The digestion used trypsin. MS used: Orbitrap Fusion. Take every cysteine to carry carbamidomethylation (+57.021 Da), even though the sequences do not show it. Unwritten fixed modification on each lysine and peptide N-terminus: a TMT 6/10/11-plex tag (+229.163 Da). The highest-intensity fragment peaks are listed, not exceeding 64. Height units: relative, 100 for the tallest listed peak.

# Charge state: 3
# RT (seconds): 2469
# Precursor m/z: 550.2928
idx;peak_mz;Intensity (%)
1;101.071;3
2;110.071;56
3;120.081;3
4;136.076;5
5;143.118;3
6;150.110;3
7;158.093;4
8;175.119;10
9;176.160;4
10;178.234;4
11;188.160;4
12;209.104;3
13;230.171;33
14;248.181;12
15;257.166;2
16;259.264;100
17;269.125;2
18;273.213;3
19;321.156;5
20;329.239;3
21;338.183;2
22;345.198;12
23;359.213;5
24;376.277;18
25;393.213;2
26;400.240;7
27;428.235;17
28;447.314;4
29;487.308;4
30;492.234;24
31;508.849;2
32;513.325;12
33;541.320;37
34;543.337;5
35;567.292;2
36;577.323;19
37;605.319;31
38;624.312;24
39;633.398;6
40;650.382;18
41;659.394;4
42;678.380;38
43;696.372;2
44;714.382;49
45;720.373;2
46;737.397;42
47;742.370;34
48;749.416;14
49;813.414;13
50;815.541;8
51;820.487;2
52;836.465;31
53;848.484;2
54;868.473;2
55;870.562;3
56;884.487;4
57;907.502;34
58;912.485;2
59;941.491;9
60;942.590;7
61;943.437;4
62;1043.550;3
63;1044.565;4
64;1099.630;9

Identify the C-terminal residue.
Arginine [R].

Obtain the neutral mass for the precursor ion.
By the relation M = (m/z − 1.00728) × 3, M is 1647.857 Da.

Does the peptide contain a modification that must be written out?
Yes. Modification entry: oxidation on M2.

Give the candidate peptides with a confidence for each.
* DM(ox)IHAVLGTQYR 99%

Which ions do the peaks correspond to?
y1 (175.119), y2 (338.183), y4 (567.292), y5 (624.312), y6 (737.397), y7 (836.465), y8 (907.502), y9 (1044.565), b1 (345.198), b2 (492.234), b3 (605.319), b5 (813.414), b6 (912.485), y1-NH3 (158.093), y2-NH3 (321.156), y6-NH3 (720.373), b2-CH4SO (428.235), b3-CH4SO (541.320), b4-CH4SO (678.380), b5-CH4SO (749.416), b6-CH4SO (848.484), a3 (577.323), a6 (884.487), int HA (209.104), imm(Q) (101.071), imm(H) (110.071), imm(Y) (136.076), cleaved tag (230.171)